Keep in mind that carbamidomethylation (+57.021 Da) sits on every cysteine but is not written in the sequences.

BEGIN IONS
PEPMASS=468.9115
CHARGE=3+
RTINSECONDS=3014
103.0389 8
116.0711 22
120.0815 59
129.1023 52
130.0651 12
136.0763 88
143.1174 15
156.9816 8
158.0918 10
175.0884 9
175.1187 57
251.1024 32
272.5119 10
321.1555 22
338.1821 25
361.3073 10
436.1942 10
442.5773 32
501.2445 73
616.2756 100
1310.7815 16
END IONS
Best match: KLFETGLDYYR
Confidence: good, 90%
Modifications: none
Precursor error: +3.0 ppm
Matched intensity: 65%
Source protein: Guanylate cyclase domain-containing protein (HMPREF9195_00536, A0AA87NSV4)
Precursor neutral mass: 1403.713 Da
Residues the ladder does not order: K1-L7
Identified fragments: immonium F = 120.0815, immonium Y = 136.0763, y(1)-NH3 = 158.0918, y(1) = 175.1187, y(2)-NH3 = 321.1555, y(2) = 338.1821, y(3) = 501.2445, y(4) = 616.2756

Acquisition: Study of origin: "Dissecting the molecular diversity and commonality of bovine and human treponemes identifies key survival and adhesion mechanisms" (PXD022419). Recorded for this sample: material: cell pellet. The peptides come from proteins digested with trypsin. Recorded on Q Exactive.